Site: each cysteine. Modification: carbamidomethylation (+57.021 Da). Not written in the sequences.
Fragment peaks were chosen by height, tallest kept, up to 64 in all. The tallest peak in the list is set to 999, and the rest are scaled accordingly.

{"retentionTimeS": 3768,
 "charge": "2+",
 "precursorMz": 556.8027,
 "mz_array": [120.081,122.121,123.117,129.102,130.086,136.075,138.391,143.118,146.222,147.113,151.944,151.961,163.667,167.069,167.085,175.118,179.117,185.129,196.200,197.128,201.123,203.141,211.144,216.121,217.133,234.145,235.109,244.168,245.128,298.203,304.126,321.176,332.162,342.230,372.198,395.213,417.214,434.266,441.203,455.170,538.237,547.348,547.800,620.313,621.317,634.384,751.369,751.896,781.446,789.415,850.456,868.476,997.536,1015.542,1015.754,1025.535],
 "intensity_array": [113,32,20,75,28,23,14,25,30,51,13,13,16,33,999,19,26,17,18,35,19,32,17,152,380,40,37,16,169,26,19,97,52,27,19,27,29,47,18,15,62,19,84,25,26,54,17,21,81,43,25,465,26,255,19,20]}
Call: PFSFSLLSSK - confident
Modifications: none
Molecular formula: C53H81N11O15
Precursor mass error: -0.5 ppm
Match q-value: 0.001
Protein's organism: Homo sapiens
Observed mass: 1111.591 Da
Peptide ends: one end was not made by the enzyme
Ion assignments: y1 at 147.113, y2 at 234.145, y3 at 321.176, y4 at 434.266, y5 at 547.348, y6 at 634.384, y7 at 781.446, y8 at 868.476, y9 at 1015.542, b2 at 245.128, b3 at 332.162, y1-H2O at 129.102, y1-NH3 at 130.086, y8-H2O at 850.456, y9-H2O at 997.536, a2 at 217.133, prec-H2O 2+ at 547.800, int(SL) at 201.123, int(FS) at 235.109, imm. F at 120.081

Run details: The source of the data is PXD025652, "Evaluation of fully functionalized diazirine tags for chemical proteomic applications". The biological material was derived from Homo sapiens. Digestion was done with trypsin. Measured on Orbitrap Fusion Lumos (HCD).